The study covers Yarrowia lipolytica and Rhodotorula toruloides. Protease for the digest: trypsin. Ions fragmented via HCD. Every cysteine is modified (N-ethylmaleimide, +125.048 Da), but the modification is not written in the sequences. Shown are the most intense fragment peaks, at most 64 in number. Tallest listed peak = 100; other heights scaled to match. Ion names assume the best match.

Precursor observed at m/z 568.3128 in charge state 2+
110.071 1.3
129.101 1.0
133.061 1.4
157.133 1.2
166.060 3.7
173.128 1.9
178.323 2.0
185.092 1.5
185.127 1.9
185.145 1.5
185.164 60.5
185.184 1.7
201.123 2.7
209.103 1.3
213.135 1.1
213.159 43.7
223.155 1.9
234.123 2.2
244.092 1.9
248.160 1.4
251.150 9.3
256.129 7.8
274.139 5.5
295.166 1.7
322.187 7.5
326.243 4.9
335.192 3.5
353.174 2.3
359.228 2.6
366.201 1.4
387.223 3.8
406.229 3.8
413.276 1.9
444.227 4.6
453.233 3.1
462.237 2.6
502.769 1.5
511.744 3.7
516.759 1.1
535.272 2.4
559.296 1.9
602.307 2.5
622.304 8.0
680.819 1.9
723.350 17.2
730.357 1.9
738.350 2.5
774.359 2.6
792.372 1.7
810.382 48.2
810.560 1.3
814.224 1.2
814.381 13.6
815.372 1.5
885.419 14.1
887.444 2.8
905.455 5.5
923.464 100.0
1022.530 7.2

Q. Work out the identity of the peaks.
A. y1-H2O (129.101) | internal-LS-CO (173.128) | a2 (185.164) | internal-LS (201.123) | b2 (213.159) | y2 (248.160) | b3 (326.243) | y3 (335.192) | y7-H2O++ (353.174) | y4 (406.229) | b4 (413.276) | y9-H2O++ (453.233) | y9++ (462.237) | y10-H2O++ (502.769) | y5 (535.272) | y6 (622.304) | y7 (723.350) | y8-H2O (792.372) | y8 (810.382) | y9-H2O (905.455) | y9 (923.464) | y10 (1022.530)

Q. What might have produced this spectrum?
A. LVLSTSEASTK - confident

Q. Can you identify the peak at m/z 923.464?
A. At m/z 923.464: y9, corresponding to the last 9 residues (LSTSEASTK), charge 1+.

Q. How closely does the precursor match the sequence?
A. The calculated value is m/z 568.3139, and the resulting error is -1.9 ppm.

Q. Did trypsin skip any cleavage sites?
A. None.